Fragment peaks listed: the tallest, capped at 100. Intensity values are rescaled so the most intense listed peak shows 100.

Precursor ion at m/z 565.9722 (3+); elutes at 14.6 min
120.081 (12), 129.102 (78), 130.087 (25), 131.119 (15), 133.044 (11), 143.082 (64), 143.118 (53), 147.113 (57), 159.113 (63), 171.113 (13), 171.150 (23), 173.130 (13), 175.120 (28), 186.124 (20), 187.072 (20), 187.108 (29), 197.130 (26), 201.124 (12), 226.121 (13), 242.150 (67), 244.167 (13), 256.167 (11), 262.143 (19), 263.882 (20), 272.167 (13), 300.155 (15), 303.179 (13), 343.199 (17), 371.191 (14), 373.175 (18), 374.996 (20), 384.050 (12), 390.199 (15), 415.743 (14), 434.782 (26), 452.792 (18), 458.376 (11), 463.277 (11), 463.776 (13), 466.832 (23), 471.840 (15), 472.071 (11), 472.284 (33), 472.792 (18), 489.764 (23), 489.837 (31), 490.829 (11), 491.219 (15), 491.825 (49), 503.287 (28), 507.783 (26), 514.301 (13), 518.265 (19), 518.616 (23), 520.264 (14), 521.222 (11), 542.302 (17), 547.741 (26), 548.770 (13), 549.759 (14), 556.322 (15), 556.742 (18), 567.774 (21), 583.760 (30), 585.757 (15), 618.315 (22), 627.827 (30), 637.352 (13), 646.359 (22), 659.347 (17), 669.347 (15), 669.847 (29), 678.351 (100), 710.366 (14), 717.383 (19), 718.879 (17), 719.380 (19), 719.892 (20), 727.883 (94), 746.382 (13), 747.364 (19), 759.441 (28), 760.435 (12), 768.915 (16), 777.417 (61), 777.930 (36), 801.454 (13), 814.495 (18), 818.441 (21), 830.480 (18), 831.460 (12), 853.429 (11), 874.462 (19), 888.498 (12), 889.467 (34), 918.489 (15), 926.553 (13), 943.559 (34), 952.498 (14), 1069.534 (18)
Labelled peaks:
129.102 → y1-H2O
130.087 → y1-NH3
143.082 → b2
147.113 → y1
242.150 → b3
262.143 → y2
373.175 → y3-NH3
390.199 → y3
503.287 → y4
518.616 → y13³⁺
618.315 → y5
627.827 → y10²⁺
669.347 → y11-H2O²⁺
669.847 → y11-NH3²⁺
678.351 → y11²⁺
717.383 → y6
718.879 → y12-H2O²⁺
719.380 → y12-NH3²⁺
727.883 → y12²⁺
768.915 → y13-NH3²⁺
777.417 → y13²⁺
818.441 → y7
1069.534 → y9
Peptide: AAVVTK[Carbamidomethyl]NHTVDIQDK
Estimated confidence: 0.80
Close rivals: AAVVTKNH[Carbamidomethyl]TVDIQDK (prob. 0.10)
Measured neutral mass: 1694.895 Da

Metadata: Cleavage enzyme: trypsin. Instrument: LTQ Orbitrap Elite; fragmentation: HCD.